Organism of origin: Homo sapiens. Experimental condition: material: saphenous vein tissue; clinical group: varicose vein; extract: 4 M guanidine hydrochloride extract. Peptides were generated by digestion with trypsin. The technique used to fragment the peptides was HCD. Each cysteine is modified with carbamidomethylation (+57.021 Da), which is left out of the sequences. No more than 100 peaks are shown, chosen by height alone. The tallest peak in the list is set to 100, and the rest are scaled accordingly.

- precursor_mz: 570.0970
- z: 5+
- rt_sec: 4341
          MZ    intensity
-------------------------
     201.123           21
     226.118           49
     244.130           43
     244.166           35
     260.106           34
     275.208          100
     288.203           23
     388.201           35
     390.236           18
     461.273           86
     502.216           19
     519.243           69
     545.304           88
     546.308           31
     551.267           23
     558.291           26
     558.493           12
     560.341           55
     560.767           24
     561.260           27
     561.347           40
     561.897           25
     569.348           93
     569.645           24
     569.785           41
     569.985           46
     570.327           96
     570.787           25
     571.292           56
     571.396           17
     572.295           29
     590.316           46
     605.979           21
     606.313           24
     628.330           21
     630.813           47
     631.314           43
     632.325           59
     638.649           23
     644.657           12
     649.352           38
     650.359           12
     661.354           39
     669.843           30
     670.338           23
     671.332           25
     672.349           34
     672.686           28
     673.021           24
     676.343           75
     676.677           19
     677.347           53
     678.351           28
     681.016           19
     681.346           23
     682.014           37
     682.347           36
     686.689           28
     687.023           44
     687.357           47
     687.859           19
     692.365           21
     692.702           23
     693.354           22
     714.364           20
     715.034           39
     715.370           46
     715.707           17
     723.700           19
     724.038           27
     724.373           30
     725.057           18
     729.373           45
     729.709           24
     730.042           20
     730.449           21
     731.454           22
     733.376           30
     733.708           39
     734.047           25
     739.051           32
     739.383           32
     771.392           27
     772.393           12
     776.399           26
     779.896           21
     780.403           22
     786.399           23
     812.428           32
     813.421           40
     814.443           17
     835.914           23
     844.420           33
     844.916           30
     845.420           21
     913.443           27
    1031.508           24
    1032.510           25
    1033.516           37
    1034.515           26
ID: KMQMLK(+43.01)LDKENALDRAEQAEADKK
Confidence: 0.75
Other candidates: KMQMLKLDK(+43.01)ENALDRAEQAEADKK (confidence 0.10); (+43.01)-KMQMLKLDKENALDRAEQAEADKK (confidence 0.05); (+43.01)-KMQMLKLDKENAIDRAEQAEADKK (confidence 0.05)
Precursor neutral mass: 2845.449 Da
Labelled peaks for the first candidate: 275.208 is y2; 461.273 is y4; 519.243 is b4; 632.325 is b5; 687.357 is b17^3+ 13C2; 630.813 is y11^2+; 590.316 is y5; 729.373 is b18^3+; 687.023 is b17^3+ 13C; 631.314 is y11^2+ 13C; 661.354 is y6; 682.014 is y18^3+; 682.347 is y18^3+ 13C; 388.201 is b3; 844.420 is y15^2+; 739.051 is y19^3+; 739.383 is y19^3+ 13C; 844.916 is y15^2+ 13C; 686.689 is b17^3+; 606.313 is y16^3+ 13C; 729.709 is b18^3+ 13C; 786.399 is b6-NH3; 693.354 is b11-NH3^2+; 780.403 is y14^2+ 13C; 779.896 is y14^2+; 845.420 is y15^2+ 13C2; 605.979 is y16^3+; 730.042 is b18^3+ 13C2; 714.364 is y13-NH3^2+; 502.216 is b4-NH3; 390.236 is y3
Apparently also in the isolation window: TGLRPGTEYGIGVSAVK/3 at m/z 568.98, with 560.341 is y6; 730.449 is y8; 812.428 is b8; 1032.510 is b10